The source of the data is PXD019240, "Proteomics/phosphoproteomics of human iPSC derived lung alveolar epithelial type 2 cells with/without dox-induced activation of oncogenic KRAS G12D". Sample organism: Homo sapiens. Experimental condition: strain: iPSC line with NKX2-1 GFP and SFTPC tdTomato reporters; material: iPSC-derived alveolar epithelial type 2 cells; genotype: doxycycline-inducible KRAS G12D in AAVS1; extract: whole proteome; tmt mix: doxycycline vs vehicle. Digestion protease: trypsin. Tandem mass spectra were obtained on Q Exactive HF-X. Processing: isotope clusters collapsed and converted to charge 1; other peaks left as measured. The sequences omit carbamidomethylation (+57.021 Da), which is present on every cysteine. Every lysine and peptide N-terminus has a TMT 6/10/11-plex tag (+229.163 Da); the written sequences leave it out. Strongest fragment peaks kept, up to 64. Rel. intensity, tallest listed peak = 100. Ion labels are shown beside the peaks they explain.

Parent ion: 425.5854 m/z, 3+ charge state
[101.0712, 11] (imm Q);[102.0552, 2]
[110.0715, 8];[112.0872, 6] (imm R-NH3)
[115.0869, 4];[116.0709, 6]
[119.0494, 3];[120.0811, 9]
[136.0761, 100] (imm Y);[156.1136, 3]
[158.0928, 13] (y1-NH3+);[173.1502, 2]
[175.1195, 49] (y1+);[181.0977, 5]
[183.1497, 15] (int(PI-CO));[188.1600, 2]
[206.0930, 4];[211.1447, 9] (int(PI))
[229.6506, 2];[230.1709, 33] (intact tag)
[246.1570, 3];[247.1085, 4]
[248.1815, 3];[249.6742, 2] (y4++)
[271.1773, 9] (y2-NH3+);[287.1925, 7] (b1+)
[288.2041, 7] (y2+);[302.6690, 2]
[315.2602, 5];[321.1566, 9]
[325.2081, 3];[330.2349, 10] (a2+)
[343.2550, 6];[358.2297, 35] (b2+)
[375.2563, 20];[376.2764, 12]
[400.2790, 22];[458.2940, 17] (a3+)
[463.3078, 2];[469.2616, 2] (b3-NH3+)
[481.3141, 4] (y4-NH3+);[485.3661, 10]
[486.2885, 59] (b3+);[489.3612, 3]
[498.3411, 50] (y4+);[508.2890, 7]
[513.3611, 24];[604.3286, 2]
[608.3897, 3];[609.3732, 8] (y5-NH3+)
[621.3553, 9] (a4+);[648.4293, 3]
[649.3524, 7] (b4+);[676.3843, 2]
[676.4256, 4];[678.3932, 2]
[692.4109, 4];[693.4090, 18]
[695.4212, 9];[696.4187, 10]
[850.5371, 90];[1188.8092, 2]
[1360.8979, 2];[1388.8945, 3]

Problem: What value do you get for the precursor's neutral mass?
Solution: 1273.734 Da [(m/z − 1.00728) × 3].

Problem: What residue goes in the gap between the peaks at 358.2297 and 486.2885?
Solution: Taking the difference yields 128.0588, in agreement with glutamine (Q), residue mass 128.0586.

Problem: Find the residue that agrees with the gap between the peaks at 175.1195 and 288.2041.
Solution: A gap of 113.0846 fits leucine or isoleucine (L/I), residue mass 113.0841.

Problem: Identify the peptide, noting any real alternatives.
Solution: GAQYQPILR, confident, 99%